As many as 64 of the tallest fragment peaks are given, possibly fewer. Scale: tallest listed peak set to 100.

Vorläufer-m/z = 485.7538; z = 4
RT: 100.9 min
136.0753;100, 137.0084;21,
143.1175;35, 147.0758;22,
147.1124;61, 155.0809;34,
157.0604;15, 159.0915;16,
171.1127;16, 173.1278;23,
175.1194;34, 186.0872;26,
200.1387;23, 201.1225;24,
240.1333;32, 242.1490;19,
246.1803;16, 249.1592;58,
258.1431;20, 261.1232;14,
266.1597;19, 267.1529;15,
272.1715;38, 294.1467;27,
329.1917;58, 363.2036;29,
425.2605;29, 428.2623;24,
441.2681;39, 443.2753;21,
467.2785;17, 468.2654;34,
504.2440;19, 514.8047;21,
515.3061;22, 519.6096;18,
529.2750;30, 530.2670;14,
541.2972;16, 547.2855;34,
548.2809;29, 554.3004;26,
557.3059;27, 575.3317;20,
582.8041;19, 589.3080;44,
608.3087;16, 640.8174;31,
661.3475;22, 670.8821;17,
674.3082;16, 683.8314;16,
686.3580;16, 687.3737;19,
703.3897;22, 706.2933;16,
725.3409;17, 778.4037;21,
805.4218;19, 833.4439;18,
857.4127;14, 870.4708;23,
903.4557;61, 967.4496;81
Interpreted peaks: 136.0753 imm. Y, 147.1124 y(1), 200.1387 b(2), 240.1333 internal SLG-H2O, 258.1431 internal SLG, 294.1467 y(2), 363.2036 b(3), 529.2750 b(5)-H2O, 530.2670 b(5)-NH3, 547.2855 b(5), 548.2809 y(10)^2, 554.3004 y(4), 640.8174 y(12)^2, 903.4557 y(9)-CH4SO, 967.4496 y(9)
Peptide: AKYPSLGQKPGGSDFLM(ox)K (99%)
Precursor error: -0.6 ppm
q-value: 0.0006
Precursor neutral mass: 1938.986 Da
Order not shown by the fragments: A1-K2, P4-S5, G7-Q8, P10-D14, F15-L16

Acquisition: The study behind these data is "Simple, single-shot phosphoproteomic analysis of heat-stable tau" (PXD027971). The study covers Macaca mulatta and Rattus norvegicus. The sample: material: dorsolateral prefrontal cortex; time: 28.6 years of age; age group: aged; extract: heat-stable fraction, total lysate (unenriched). The protease here was trypsin. The spectra were recorded on Q Exactive.